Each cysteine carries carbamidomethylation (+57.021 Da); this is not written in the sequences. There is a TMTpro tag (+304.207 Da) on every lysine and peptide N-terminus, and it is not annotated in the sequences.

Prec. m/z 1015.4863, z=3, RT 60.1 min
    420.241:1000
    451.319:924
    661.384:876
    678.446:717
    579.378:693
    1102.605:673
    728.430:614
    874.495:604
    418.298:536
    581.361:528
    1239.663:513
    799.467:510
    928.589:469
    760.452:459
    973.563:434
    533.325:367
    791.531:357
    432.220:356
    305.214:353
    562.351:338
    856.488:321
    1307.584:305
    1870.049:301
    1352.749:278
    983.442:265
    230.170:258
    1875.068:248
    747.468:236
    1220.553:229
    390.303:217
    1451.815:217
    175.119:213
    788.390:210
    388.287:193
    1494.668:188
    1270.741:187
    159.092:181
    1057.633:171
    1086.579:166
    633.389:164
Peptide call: IYFAGTETATQWSGYM[+15.9949]EGAVEAGER (90%)
Elemental formula: C128[13C]7H199N31[15N]2O45S
Mass error: +5.8 ppm
Matched intensity: 30%
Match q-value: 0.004
Source protein: Amine oxidase [flavin-containing] A (Maoa, P21396)
Protein's organism: Rattus norvegicus
Stretches of unproven order: T6-E7, T8-E17, G18-E21, A22-E24
Interpreted peaks:
- Imm-W, 159.092
- y1, 175.119
- whole tag, 305.214
- a1, 390.303
- b1, 418.298
- y4, 432.220
- b2, 581.361
- b3, 728.430
- y8, 788.390
- b4, 799.467
- b5, 856.488
- b7, 1086.579
- y12-CH4SO, 1220.553
- y13-CH4SO, 1307.584
Looks chimeric with: DLQVNVEHLVQK/2 at m/z 1015.60, with y1 451.319, b2 533.325, y2 579.378, b3 661.384, y3 678.446, b4 760.452, y4 791.531, b5 874.495, y5 928.589, b6 973.563, y6 1057.633, b7 1102.605, b8 1239.663, y8 1270.741, b9 1352.749, b10 1451.815

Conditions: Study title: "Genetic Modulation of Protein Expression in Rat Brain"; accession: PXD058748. The biological material was derived from Rattus norvegicus. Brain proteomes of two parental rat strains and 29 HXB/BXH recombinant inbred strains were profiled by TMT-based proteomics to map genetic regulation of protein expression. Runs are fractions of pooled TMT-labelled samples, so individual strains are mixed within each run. Proteins were digested with trypsin. Instrument: Orbitrap Fusion; fragmentation: HCD.